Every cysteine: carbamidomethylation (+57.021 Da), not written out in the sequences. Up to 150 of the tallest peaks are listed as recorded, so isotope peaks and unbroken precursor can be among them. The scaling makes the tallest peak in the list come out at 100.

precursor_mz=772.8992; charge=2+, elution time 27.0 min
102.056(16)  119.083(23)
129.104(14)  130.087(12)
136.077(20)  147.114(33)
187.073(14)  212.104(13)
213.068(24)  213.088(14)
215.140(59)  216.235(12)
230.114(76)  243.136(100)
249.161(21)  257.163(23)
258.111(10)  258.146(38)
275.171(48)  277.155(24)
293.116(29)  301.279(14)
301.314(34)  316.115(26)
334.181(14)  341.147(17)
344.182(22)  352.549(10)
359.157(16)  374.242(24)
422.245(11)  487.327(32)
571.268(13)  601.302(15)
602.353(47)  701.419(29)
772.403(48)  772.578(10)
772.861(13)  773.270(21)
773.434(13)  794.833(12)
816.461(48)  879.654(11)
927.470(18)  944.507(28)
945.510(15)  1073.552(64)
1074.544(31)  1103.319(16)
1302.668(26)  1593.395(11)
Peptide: LETQEQDVDLVQK (confident, 99%)
Molecular formula: C65H109N17O26
Calculated mass: 1543.7730 Da
Precursor error: +7.0 ppm
Share of listed intensity explained: 63%
Cleavages seen: 11 of 12
Source protein: Interstitial collagenase (MMP1, P03956)
Residues: 24-36
Peptide ends: one end was not made by the enzyme
Stretches of unproven order: L1-E2
Fragment matches: 147.114 (y1); 275.171 (y2); 374.242 (y3); 487.327 (y4); 602.353 (y5); 701.419 (y6); 816.461 (y7); 944.507 (y8); 1073.552 (y9); 601.302 (y10 2+); 1302.668 (y11); 243.136 (b2); 344.182 (b3); 129.104 (y1-H2O); 130.087 (y1-NH3); 257.163 (y2-H2O); 258.146 (y2-NH3); 927.470 (y8-NH3); 215.140 (a2); 212.104 (internal TQ-H2O); 230.114 (internal TQ); 258.111 (internal QE); 341.147 (internal ETQ-H2O); 359.157 (internal ETQ); 102.056 (Imm-E); 945.510 (y8 isotope)

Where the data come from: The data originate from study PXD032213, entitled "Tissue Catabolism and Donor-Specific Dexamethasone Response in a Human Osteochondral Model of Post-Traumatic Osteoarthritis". Species: Homo sapiens. The sample: material: explant culture medium; clinical group: normal (Collins grade 0-1); treatment: mechanical injury + TNF-alpha/IL-6/sIL-6R; dose: 60% strain impact; 25 ng/mL TNF-alpha + 50 ng/mL IL-6 + 250 ng/mL sIL-6R; time: pooled medium days 3-21; medium: low-glucose phenol red-free DMEM. enzyme=trypsin. Instrument: Q Exactive HF-X (fragmentation by HCD).